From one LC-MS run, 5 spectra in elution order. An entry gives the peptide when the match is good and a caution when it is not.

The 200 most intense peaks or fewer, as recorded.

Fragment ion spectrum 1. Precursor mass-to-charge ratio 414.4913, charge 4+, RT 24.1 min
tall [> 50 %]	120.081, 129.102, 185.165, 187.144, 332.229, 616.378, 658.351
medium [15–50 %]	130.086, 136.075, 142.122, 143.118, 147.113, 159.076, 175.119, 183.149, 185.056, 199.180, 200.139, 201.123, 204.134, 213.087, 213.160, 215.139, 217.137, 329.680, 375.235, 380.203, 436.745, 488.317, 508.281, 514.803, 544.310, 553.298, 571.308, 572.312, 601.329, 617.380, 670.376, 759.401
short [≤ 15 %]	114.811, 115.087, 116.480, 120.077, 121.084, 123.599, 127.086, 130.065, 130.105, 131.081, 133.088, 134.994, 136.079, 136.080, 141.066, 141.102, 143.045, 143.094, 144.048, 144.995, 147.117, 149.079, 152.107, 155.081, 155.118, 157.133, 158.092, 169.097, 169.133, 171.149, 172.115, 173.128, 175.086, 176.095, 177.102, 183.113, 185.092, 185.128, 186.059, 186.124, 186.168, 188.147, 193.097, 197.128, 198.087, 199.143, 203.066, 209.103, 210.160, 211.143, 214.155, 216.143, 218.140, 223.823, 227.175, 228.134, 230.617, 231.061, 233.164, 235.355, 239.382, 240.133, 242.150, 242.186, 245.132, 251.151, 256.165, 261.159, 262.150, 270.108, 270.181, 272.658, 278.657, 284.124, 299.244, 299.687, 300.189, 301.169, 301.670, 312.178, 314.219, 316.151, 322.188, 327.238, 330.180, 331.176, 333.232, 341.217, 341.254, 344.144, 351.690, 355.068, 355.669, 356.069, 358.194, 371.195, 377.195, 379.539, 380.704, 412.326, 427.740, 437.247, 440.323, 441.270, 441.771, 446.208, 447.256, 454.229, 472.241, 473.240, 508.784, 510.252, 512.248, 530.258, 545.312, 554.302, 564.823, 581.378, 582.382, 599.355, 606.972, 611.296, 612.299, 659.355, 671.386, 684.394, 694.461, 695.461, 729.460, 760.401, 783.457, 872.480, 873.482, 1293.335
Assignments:
- y1-H2O, 129.102
- y1-NH3, 130.086
- y1-H2O isotope, 130.105
- y1, 147.113
- a2, 203.066
- b2, 231.061
- internal GPD, 270.108
- y4++, 272.658
- y5++, 301.169
- y5++ isotope, 301.670
- y2-H2O, 314.219
- a3, 316.151
- internal KVV, 327.238
- y6++, 329.680
- y6++ isotope, 330.180
- y2, 332.229
- y2 isotope, 333.232
- internal IKV, 341.254
- b3, 344.144
- y7-H2O++, 371.195
- y7++, 380.203
- y7++ isotope, 380.704
- y8-H2O++, 427.740
- y8++, 436.745
- y8++ isotope, 437.247
- internal IKVV, 440.323
- y3, 447.256
- b4-H2O, 454.229
- b4, 472.241
- b4 isotope, 473.240
- y4, 544.310
- y4 isotope, 545.312
- b5-H2O, 553.298
- b5-H2O isotope, 554.302
- b5, 571.308
- b5 isotope, 572.312
- y5, 601.329
- y6, 658.351
- y6 isotope, 659.355
- b6, 670.376
- b6 isotope, 671.386
- y7, 759.401
- y7 isotope, 760.401
- b7, 783.457
- y8, 872.480
- y8 isotope, 873.482
Proposed peptide: DDIKVVILTGGPDK(+57.02)K [favoured]

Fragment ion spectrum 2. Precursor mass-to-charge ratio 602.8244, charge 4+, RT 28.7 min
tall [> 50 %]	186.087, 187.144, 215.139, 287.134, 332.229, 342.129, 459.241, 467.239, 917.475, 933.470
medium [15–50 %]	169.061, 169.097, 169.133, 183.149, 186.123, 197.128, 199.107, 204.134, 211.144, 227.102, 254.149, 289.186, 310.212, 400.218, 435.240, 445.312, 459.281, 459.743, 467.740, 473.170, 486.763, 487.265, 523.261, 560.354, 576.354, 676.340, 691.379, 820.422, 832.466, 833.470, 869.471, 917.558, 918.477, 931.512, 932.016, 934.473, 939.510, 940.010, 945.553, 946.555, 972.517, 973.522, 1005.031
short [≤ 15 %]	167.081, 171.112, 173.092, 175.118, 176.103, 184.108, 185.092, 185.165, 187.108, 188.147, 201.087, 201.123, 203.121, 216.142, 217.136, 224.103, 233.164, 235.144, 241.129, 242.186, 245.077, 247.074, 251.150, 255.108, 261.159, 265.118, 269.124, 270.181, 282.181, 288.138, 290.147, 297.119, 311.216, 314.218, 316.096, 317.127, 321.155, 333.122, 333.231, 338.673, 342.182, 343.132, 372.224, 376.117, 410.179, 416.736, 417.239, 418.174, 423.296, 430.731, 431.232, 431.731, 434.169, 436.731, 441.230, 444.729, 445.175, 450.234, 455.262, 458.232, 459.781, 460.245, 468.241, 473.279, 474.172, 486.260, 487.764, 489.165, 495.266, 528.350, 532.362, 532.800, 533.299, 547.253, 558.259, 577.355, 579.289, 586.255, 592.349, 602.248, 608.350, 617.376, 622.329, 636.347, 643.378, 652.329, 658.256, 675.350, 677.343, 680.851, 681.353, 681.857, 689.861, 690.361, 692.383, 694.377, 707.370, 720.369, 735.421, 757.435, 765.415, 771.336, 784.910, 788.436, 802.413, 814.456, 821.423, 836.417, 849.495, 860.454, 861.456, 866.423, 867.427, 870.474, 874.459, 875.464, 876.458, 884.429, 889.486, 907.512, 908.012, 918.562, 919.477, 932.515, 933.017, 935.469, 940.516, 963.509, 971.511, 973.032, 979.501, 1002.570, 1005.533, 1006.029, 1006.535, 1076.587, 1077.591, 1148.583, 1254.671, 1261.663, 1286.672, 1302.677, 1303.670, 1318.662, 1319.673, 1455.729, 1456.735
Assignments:
- a2, 187.144
- a2 isotope, 188.147
- b2-H2O, 197.128
- b2, 215.139
- b2 isotope, 216.142
- b3-H2O, 254.149
- internal TGQ-H2O, 269.124
- internal TGQ, 287.134
- internal TGQ isotope, 288.138
- internal PLV, 310.212
- internal PLV isotope, 311.216
- y2-H2O, 314.218
- y2, 332.229
- internal GQM(+15.99), 333.122
- y2 isotope, 333.231
- internal PED, 342.129
- internal PED isotope, 343.132
- a4, 372.224
- internal EDM, 376.117
- b4, 400.218
- internal PLVL, 423.296
- internal TGQM(+15.99), 434.169
- y3, 445.312
- y7-H2O++, 450.234
- y7++, 459.241
- y7++ isotope, 459.743
- y7++ 2nd isotope, 460.245
- internal PEDM, 473.170
- internal PEDM isotope, 474.172
- b5, 547.253
- internal PLVLH, 560.354
- y4, 576.354
- y4 isotope, 577.355
- internal PEDMI, 586.255
- internal PLVLHG, 617.376
- b14-H2O++, 680.851
- b14-NH3++, 681.353
- b14-NH3++ isotope, 681.857
- b14++, 689.861
- b14++ isotope, 690.361
- y5, 691.379
- y5 isotope, 692.383
- y13++, 720.369
- y6-H2O, 802.413
- y6, 820.422
- y6 isotope, 821.423
- y7, 917.475
- y7 isotope, 918.477
- y7 2nd isotope, 919.477
- y17++, 931.512
- y17++ isotope, 932.016
- y17++ 2nd isotope, 932.515
- y17++ 3rd isotope, 933.017
- y18-CH4SO++, 973.032
- y18++, 1005.031
- y18++ isotope, 1005.533
- y18++ 2nd isotope, 1006.029
- y18++ 3rd isotope, 1006.535
- y12, 1302.677
- b13-H2O, 1303.670
Proposed peptide: LTGQM(+15.99)PLVLHGGTGIPEDMIK(+57.02)K [uncertain]

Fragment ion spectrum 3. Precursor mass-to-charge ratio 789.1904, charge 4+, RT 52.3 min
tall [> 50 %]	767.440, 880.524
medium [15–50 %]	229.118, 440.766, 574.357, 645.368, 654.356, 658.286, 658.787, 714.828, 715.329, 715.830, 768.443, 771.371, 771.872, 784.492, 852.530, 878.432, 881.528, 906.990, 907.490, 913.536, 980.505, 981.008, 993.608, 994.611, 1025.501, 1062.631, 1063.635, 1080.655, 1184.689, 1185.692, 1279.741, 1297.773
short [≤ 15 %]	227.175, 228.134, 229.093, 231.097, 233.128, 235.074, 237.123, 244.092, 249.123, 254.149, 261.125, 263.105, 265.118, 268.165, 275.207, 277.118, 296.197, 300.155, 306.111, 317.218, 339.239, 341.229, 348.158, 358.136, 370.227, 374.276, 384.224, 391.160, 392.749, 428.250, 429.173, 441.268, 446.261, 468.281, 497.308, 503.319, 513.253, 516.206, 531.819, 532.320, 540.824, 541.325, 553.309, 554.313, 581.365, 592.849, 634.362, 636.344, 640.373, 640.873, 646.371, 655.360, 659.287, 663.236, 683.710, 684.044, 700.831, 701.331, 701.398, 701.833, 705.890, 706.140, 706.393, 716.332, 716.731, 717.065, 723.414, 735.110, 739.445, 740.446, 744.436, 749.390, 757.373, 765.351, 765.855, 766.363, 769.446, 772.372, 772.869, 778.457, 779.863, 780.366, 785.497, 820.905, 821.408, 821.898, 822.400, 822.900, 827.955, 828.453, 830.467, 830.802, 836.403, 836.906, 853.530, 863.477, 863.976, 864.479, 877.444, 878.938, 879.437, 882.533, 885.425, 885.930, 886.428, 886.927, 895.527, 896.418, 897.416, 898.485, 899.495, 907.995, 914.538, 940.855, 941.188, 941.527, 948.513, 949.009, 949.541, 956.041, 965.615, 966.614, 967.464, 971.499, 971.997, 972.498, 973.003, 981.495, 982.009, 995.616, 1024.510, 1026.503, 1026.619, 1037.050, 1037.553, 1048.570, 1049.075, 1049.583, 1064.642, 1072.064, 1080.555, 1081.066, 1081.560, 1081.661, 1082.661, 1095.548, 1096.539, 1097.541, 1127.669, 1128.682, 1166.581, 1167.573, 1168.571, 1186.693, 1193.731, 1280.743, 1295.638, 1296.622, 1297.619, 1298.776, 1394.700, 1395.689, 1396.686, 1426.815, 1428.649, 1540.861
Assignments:
- internal IL, 227.175
- internal NN, 229.093
- internal M(+15.99)S, 235.074
- internal NE, 244.092
- internal IM(+15.99), 261.125
- internal EIG, 300.155
- internal M(+15.99)SA, 306.111
- y3, 317.218
- internal PIK, 339.239
- b3, 341.229
- internal SIM(+15.99), 348.158
- internal NNE, 358.136
- b7++, 384.224
- y7++, 392.749
- y4-H2O, 428.250
- internal ANNE, 429.173
- b8++, 440.766
- b8++ isotope, 441.268
- y4, 446.261
- internal EPIK, 468.281
- b9++, 497.308
- b10-H2O++, 531.819
- b10-H2O++ isotope, 532.320
- b10++, 540.824
- b10++ isotope, 541.325
- b5, 553.309
- b5 isotope, 554.313
- y5, 574.357
- internal PIKEI, 581.365
- y11++, 592.849
- b6-H2O, 636.344
- b6, 654.356
- b6 isotope, 655.360
- b13-NH3++, 705.890
- b13-NH3++ isotope, 706.393
- a7, 739.445
- a7 isotope, 740.446
- b7, 767.440
- b7 isotope, 768.443
- b7 2nd isotope, 769.446
- y7, 784.492
- y7 isotope, 785.497
- y15++, 827.955
- y15++ isotope, 828.453
- a8, 852.530
- a8 isotope, 853.530
- y16++, 863.477
- y16++ isotope, 863.976
- y16++ 2nd isotope, 864.479
- b8, 880.524
- b8 isotope, 881.528
- b8 2nd isotope, 882.533
- y8-H2O, 895.527
- y17++, 906.990
- y17++ isotope, 907.490
- y17++ 2nd isotope, 907.995
- y8, 913.536
- y8 isotope, 914.538
- y18-CH4SO++, 948.513
- y18-CH4SO++ isotope, 949.009
- a9, 965.615
- a9 isotope, 966.614
- y18-H2O++, 971.499
- y18-NH3++, 971.997
- y18-NH3++ isotope, 972.498
- y18-NH3++ 2nd isotope, 973.003
- y18++, 980.505
- y18++ isotope, 981.008
- b9, 993.608
- b9 isotope, 994.611
- b9 2nd isotope, 995.616
- y9, 1026.619
- y19++, 1037.050
- y19++ isotope, 1037.553
- y20-CH4SO++, 1048.570
- y20-CH4SO++ isotope, 1049.075
- y20-CH4SO++ 2nd isotope, 1049.583
- b10-H2O, 1062.631
- b10-H2O isotope, 1063.635
- b10-H2O 2nd isotope, 1064.642
- y20++, 1080.555
- y20++ isotope, 1081.066
- y20++ 2nd isotope, 1081.560
- y10, 1127.669
- y10 isotope, 1128.682
- y11, 1184.689
- y11 isotope, 1185.692
- y11 2nd isotope, 1186.693
- b11, 1193.731
- y12, 1297.773
- y12 isotope, 1298.776
- y13, 1426.815
- y14, 1540.861
Proposed peptide: AIRPDTILISIM(+15.99)SANNEIGTIEPIKEIGK isolated at M+1 [secure]

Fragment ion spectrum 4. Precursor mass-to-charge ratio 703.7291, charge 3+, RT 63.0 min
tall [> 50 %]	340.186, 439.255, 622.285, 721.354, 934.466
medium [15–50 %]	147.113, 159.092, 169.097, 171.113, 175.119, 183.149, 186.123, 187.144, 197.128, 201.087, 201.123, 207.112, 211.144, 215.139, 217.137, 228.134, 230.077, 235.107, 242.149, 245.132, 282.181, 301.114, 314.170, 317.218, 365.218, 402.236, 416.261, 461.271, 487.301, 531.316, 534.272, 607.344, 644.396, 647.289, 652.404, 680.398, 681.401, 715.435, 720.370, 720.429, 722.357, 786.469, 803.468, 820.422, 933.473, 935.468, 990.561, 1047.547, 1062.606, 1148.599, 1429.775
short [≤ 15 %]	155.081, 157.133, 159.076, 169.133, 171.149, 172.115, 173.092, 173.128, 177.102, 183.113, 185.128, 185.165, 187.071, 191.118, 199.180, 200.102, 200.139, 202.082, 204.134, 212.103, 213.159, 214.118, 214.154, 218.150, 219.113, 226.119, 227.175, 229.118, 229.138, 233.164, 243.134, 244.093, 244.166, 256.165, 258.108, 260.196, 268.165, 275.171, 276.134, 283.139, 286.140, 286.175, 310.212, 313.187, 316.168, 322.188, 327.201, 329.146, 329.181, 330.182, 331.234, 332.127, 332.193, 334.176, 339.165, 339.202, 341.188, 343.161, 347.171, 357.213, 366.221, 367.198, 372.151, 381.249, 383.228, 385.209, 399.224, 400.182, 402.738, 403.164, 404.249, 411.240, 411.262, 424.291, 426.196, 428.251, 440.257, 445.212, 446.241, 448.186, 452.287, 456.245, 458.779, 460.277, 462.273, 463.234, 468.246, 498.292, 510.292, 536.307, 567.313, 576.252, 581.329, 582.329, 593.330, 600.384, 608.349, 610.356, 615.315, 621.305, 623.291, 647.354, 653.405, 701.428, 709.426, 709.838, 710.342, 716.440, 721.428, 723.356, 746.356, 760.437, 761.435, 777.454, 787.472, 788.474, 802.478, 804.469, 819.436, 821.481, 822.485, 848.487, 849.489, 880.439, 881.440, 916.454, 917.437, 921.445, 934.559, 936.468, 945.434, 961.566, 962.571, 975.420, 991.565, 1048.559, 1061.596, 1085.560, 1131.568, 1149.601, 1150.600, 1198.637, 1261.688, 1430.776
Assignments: no assignments
Proposed peptide: unknown

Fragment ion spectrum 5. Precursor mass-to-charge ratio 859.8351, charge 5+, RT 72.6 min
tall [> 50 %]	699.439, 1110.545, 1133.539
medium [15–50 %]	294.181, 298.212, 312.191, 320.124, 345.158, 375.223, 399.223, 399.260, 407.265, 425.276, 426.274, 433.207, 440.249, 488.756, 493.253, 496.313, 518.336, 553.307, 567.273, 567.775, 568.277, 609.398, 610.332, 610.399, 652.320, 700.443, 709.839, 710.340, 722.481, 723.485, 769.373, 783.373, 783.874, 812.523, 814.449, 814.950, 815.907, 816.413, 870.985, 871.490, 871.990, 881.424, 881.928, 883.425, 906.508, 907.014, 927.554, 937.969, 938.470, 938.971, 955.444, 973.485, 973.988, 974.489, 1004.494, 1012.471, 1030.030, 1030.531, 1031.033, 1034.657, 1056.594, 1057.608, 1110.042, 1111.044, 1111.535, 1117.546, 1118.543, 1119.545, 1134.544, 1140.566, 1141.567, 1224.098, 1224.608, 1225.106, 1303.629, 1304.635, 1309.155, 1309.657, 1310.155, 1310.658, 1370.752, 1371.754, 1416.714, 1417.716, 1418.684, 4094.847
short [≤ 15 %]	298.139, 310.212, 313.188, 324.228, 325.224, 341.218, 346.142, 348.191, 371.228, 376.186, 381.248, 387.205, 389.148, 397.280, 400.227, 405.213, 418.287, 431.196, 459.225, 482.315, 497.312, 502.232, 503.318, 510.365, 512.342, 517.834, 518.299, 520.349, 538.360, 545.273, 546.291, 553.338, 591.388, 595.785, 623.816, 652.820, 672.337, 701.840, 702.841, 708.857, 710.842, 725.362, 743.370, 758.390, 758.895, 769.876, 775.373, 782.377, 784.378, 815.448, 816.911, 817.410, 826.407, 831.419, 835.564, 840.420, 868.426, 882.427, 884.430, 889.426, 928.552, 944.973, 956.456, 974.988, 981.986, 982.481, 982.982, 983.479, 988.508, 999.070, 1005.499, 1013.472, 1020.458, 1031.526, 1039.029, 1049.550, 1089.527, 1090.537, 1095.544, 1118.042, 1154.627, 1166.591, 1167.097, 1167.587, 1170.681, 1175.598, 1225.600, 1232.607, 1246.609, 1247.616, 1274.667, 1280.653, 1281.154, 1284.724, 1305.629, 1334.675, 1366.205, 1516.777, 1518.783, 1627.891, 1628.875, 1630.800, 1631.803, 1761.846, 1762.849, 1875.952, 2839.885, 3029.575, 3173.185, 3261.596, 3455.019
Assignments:
- internal LAI, 298.212
- internal GDF, 320.124
- internal C(+57.02)LA, 345.158
- internal MDV, 346.142
- internal DFI, 376.186
- internal IC(+57.02)L, 387.205
- internal DIC(+57.02), 389.148
- internal IGLD, 399.223
- internal IGLD isotope, 400.227
- internal AIMD, 431.196
- y7-H2O++, 433.207
- internal IMDV, 459.225
- b5, 493.253
- internal LDIC(+57.02), 502.232
- b11++, 567.273
- b11++ isotope, 567.775
- b11++ 2nd isotope, 568.277
- y4, 610.332
- b12++, 623.816
- b13++, 652.320
- b13++ isotope, 652.820
- y11++, 708.857
- b14++, 709.839
- b14++ isotope, 710.340
- b14++ 2nd isotope, 710.842
- y5, 725.362
- y12++, 758.390
- y12++ isotope, 758.895
- y6, 782.377
- b15++, 783.373
- b15++ isotope, 783.874
- b15++ 2nd isotope, 784.378
- y13++, 815.907
- y20+++, 816.413
- b17++, 868.426
- y14++, 881.424
- y14++ isotope, 881.928
- y14++ 2nd isotope, 882.427
- y7, 883.425
- y7 isotope, 884.430
- y15++, 937.969
- y15++ isotope, 938.470
- y15++ 2nd isotope, 938.971
- y16++, 973.485
- y16++ isotope, 973.988
- y16++ 2nd isotope, 974.489
- y16++ 3rd isotope, 974.988
- b10, 1004.494
- b10 isotope, 1005.499
- y8, 1012.471
- y8 isotope, 1013.472
- y17++, 1030.030
- y17++ isotope, 1030.531
- y17++ 2nd isotope, 1031.033
- y17++ 3rd isotope, 1031.526
- b20++, 1039.029
- y18++, 1110.042
- y18++ isotope, 1110.545
- y18++ 2nd isotope, 1111.044
- b11, 1133.539
- b11 isotope, 1134.544
- y9, 1140.566
- y9 isotope, 1141.567
- y19++, 1166.591
- y19++ isotope, 1167.097
- b22++, 1175.598
- y20++, 1224.098
- y20++ isotope, 1224.608
- y20++ 2nd isotope, 1225.106
- y20++ 3rd isotope, 1225.600
- b12, 1246.609
- b12 isotope, 1247.616
- y21++, 1280.653
- y21++ isotope, 1281.154
- b13, 1303.629
- b13 isotope, 1304.635
- b13 2nd isotope, 1305.629
- y22++, 1309.155
- y22++ isotope, 1309.657
- y22++ 2nd isotope, 1310.155
- y22++ 3rd isotope, 1310.658
- y11, 1416.714
- y11 isotope, 1417.716
- b14, 1418.684
- y13, 1630.800
- y13 isotope, 1631.803
- y14, 1761.846
- y14 isotope, 1762.849
Proposed peptide: LGANHPM(+15.99)GPLELGDFIGLDIC(+57.02)LAIMDVLYKETGDSK(+57.02)YR [uncertain] / LGANHPM(+15.99)GPLELGDFIGLDIC(+57.02)LAIMDVLYKETGD(+57.02)SKYR [outside chance]
Too few site-determining ions to place the modification firmly.

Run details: The sample was prepared from Roseburia intestinalis L1-82. Experimental condition: strain: L1-82; genome: PRJNA30005; medium: YCFA with 0.5% glucose; time: mid-exponential phase. Digestion: trypsin. How were the spectra acquired? On Q Exactive, using HCD.